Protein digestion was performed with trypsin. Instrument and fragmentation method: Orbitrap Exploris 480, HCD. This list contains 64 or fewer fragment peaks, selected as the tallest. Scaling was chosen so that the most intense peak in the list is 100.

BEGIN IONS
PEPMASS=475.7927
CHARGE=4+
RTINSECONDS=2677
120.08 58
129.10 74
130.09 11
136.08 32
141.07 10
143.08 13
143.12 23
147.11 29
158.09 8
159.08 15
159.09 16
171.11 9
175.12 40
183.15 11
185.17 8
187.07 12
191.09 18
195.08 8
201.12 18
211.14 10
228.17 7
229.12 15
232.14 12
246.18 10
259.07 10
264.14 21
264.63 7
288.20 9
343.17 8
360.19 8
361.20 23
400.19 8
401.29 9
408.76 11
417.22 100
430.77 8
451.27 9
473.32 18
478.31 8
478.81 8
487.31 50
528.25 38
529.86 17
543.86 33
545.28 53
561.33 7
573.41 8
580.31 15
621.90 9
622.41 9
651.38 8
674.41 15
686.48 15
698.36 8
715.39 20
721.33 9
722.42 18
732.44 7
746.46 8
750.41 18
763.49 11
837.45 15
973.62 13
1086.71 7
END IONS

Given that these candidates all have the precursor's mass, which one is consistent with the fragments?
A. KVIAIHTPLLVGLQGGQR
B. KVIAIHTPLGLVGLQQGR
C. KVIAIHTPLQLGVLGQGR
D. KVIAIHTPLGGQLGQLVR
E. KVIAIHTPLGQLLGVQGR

It's A: KVIAIHTPLLVGLQGGQR.

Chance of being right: 0.99
Marked peaks: GL-CO internal = 143.12; y1-NH3 = 158.09; GL internal = 171.11; y1 = 175.12; b2-NH3 = 211.14; b2 = 228.17; y5-NH3(2+) = 264.63; y3-NH3 = 343.17; y4-NH3 = 400.19; y4 = 417.22; b8(2+) = 430.77; b9-H2O(2+) = 478.31; b9(2+) = 487.31; y5-NH3 = 528.25; b10(2+) = 543.86; y5 = 545.28; b12(2+) = 621.90; b12(2+) iso1 = 622.41; y7-NH3 = 698.36; y7 = 715.39; b7-NH3 = 746.46; b7 = 763.49; b9 = 973.62; b10 = 1086.71